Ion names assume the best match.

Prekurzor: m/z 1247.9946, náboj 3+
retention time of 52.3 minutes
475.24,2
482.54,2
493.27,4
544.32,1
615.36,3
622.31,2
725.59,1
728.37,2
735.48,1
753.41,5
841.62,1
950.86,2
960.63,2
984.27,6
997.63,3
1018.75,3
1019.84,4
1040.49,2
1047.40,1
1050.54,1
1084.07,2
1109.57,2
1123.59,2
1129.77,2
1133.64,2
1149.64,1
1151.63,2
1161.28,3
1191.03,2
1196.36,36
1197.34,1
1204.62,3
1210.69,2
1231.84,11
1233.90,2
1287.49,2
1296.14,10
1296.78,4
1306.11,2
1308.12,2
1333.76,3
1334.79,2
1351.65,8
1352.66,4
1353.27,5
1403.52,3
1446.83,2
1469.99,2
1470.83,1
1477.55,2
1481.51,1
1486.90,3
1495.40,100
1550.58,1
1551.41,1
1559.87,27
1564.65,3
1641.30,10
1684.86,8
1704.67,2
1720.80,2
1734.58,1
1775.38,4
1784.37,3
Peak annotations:
615.36 → y5
984.27 → y17(2+)
1196.36 → y21(2+)
1231.84 → y22(2+)
1296.14 → y23(2+)
1403.52 → y25(2+)
1495.40 → y27(2+)
1559.87 → y28(2+)
1040.49 → y28(3+)
1641.30 → y29(2+)
1684.86 → y30(2+)
753.41 → b6
1351.65 → b12
1564.65 → b28(2+)
1784.37 → b32(2+)
1333.76 → b12-18
1775.38 → b32-18(2+)
1334.79 → b12-18+i
Call: LFISYEPSTLEAPQQAPALTDLTREELLAQIQR (99%)
Modified residues: none; Molecular formula: C167H269N43O54; Bond coverage: 11 of 32; Order not shown by the fragments: L1-I3, P7-S8, T9-L10, P13-A16, P17-L28, A29-Q32

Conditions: The sample comes from Rattus norvegicus. The sample: strain: Brown Norway; material: retina. The peptides come from proteins digested with trypsin. Instrument of acquisition: LTQ Orbitrap Velos. Fragment masses are of low resolution, good to about 0.5 m/z.